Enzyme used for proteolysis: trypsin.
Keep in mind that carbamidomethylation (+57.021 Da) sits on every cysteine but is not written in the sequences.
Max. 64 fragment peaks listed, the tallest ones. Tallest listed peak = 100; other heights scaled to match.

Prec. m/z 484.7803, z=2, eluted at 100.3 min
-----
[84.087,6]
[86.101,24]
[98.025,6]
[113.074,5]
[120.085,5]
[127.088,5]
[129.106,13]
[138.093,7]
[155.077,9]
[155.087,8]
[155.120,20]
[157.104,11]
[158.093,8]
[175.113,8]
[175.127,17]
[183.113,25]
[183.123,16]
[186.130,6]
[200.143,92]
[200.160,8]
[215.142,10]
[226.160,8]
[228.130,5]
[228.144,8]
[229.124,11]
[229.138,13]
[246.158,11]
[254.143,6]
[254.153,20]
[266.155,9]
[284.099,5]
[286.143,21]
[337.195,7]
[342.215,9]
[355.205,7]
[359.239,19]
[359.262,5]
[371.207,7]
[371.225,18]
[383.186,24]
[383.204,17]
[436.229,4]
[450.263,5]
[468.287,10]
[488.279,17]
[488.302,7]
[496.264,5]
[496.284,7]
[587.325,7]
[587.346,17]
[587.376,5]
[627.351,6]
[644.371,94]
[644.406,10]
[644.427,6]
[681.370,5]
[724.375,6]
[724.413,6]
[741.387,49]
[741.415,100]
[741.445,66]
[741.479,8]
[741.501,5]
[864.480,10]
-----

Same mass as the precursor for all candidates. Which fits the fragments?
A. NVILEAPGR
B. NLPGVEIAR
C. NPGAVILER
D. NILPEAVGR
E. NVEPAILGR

Answer: B (NLPGVEIAR).

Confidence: 0.99
Ions assigned:
* 158.09 = y1-NH3
* 200.14 = a2
* 228.13 = b2
* 228.14 = y2-H2O
* 229.12 = y2-NH3
* 246.16 = y2
* 342.22 = y3-NH3
* 359.24 = y3
* 371.21 = y7 2+
* 488.28 = y4
* 587.35 = y5
* 627.35 = y6-NH3
* 644.37 = y6
* 724.41 = y7-NH3
* 741.42 = y7